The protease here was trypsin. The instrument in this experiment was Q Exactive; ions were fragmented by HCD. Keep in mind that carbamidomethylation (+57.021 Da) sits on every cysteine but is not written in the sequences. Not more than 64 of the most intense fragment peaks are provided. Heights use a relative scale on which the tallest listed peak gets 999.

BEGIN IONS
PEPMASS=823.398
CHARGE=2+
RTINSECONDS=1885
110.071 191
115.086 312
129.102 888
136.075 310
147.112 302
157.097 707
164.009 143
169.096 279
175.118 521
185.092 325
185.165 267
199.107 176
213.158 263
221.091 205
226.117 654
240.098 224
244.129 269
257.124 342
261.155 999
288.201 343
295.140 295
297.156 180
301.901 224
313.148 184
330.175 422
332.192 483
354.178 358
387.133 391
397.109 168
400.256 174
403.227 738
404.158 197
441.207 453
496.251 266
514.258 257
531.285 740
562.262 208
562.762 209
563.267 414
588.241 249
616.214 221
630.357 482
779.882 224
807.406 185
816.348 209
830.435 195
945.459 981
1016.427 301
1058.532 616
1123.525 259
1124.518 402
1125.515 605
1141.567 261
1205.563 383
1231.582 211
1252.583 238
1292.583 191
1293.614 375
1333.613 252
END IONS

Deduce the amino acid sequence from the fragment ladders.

The precursor sits at m/z 823.398 with charge 2+, so the neutral mass is 1644.781 Da.

Take water plus a proton (19.018) as the start and read the y series from the C-terminus:
y1 147.112: +128.094 = K
y2 261.155: +114.043 = N
y3 332.192: +71.037 = A
y4 403.227: +71.035 = A
y5 531.285: +128.058 = Q
y6 630.357: +99.072 = V
y8 830.435: +200.078 = a gap that fits A + E (order open)
y9 945.459: +115.024 = D
y10 1058.532: +113.073 = L/I
y11 1205.563: +147.031 = M(+15.99)
y12 1333.613: +128.050 = Q
Gap between the last y ion and the whole peptide (MH+): 312.18 = residues not identified by this step

The b-ion series, read from the N-terminus, with a start of 1.007 (one proton):
b2 185.092: +184.085 = a gap that fits P + S (order open)
b3 313.148: +128.056 = Q
b4 441.207: +128.059 = Q
b5 588.241: +147.034 = M(+15.99)
b7 816.348: +228.107 = a gap that fits D + L/I, or E + V, or M + P (order open)
b9 1016.427: +200.079 = a gap that fits A + E (order open)

The steps fix [184.085 Da]QQM[Oxidation]LD[200.079 Da]VQAANK, where a mass stands for residues that they leave open. Leu and Ile weigh the same, so both are written L.

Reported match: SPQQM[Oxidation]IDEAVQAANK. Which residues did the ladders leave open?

The gap of 184.085 is SP, calculated 184.085.
The gap of 200.079 is EA, calculated 200.080.
Whole peptide: calculated 1644.778 Da, measured 1644.781.

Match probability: 99%
Peak assignments:
129.102,y1-H2O
147.112,y1
157.097,a2
185.092,b2
226.117,int. PQ
244.129,y2-NH3
257.124,int. QQ
261.155,y2
295.140,b3-H2O
313.148,b3
332.192,y3
354.178,int. PQQ
403.227,y4
404.158,int. QQM[Oxidation]
441.207,b4
514.258,y5-NH3
531.285,y5
588.241,b5
630.357,y6
779.882,y14^2
816.348,b7
830.435,y8
945.459,y9
1016.427,b9
1058.532,y10
1205.563,y11
1333.613,y12